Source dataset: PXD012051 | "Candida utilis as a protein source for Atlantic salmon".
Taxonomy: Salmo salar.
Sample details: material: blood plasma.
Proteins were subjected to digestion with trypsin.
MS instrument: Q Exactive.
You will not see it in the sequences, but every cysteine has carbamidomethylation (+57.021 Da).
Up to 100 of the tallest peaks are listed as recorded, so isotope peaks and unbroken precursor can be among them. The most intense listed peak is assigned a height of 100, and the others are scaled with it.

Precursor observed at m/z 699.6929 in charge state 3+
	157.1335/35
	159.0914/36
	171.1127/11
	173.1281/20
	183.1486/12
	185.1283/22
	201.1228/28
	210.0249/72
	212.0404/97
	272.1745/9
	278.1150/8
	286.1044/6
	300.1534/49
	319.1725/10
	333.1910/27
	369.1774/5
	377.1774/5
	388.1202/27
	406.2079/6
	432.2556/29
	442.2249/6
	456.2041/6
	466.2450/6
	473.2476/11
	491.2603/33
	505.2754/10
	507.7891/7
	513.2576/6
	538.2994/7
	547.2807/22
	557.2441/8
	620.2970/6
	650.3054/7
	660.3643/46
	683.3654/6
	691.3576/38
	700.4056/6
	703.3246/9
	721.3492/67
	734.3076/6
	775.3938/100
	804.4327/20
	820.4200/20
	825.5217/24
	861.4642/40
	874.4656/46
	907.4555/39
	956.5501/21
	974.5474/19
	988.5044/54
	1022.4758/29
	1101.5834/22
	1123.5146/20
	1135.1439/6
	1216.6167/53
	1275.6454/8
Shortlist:
  KNYVWIGLTDSVTEGTWK (prob. 99%)
Chemical formula: C97H145N23O29; Monoisotopic mass: 2096.0579 Da; Precursor error: -0.5 ppm; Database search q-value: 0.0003; Neutral mass: 2096.057 Da; Order not fixed by the main ion series: K1-Y3, G15-T16, W17-K18
Explained peaks: 159.0914 imm W, 333.1910 y2, 406.2079 b3, 473.2476 y4-18, 491.2603 y4, 505.2754 b4, 538.2994 b9^2+, 620.2970 y5, 691.3576 b5, 721.3492 y6, 804.4327 b6, 820.4200 y7, 861.4642 b7, 907.4555 y8, 974.5474 b8, 1022.4758 y9, 1123.5146 y10